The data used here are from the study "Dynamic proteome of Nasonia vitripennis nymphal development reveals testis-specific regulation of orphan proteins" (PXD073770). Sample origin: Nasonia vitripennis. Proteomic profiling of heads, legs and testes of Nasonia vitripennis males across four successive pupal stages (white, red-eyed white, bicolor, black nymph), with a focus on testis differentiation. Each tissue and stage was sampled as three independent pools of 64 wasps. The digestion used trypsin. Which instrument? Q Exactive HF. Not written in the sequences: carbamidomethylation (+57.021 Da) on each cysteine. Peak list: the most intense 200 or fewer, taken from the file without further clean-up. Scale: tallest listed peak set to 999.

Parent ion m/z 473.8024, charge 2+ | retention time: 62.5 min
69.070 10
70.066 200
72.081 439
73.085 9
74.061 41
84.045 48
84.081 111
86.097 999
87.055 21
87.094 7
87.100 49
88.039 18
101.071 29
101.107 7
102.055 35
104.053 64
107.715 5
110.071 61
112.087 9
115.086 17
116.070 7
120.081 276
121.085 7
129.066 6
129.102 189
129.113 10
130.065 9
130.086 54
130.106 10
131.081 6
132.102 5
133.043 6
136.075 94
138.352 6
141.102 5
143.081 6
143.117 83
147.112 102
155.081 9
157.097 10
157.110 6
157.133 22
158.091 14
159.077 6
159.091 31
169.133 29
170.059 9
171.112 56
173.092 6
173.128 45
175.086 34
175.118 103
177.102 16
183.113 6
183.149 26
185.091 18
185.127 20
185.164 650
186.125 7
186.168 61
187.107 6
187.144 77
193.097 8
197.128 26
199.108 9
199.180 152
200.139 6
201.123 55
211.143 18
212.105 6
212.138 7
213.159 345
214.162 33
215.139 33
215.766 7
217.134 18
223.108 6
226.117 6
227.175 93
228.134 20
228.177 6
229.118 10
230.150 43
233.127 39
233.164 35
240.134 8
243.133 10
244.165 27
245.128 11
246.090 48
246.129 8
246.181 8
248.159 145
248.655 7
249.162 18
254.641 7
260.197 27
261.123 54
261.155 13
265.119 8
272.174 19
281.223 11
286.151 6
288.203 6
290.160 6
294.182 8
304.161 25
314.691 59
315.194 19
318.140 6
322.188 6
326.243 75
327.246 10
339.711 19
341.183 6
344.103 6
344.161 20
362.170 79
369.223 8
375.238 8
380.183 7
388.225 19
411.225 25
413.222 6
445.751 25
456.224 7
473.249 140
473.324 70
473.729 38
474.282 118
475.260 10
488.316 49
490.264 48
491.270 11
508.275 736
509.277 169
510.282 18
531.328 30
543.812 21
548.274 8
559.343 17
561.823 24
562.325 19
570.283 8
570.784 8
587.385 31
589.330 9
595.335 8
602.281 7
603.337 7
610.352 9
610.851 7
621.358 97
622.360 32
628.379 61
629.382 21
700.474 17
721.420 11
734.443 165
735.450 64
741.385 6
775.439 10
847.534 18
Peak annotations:
147.11	y1
248.16	y2
411.23	y3
508.28	y4
254.64	y4^2+
621.36	y5
734.44	y6
847.53	y7
213.16	b2
326.24	b3
129.10	y1-H2O
130.09	y1-NH3
230.15	y2-H2O
490.26	y4-H2O
185.16	a2
183.15	internal-IP-CO
199.18	internal-LL-CO
211.14	internal-IP
227.18	internal-LL
233.13	internal-PY-CO
261.12	internal-PY
265.12	internal-YT
344.16	internal-PYT-H2O
362.17	internal-PYT
70.07	imm(P)
72.08	imm(V)
74.06	imm(T)
84.08	imm(K-NH3)
86.10	imm(L/I)
101.11	imm(K)
136.08	imm(Y)
73.09	imm(V) isotope
87.10	imm(L/I) isotope
186.17	a2 isotope
214.16	b2 isotope
228.18	internal-LL isotope
249.16	y2 isotope
327.25	b3 isotope
491.27	y4-H2O isotope
509.28	y4 isotope
510.28	y4 2nd isotope
622.36	y5 isotope
735.45	y6 isotope
Interpretation: VLLIPYTK 0.99
Modifications: none; Formula: C47H79N9O11; Calculated monoisotopic mass: 945.5899 Da; Intensity explained: 67%; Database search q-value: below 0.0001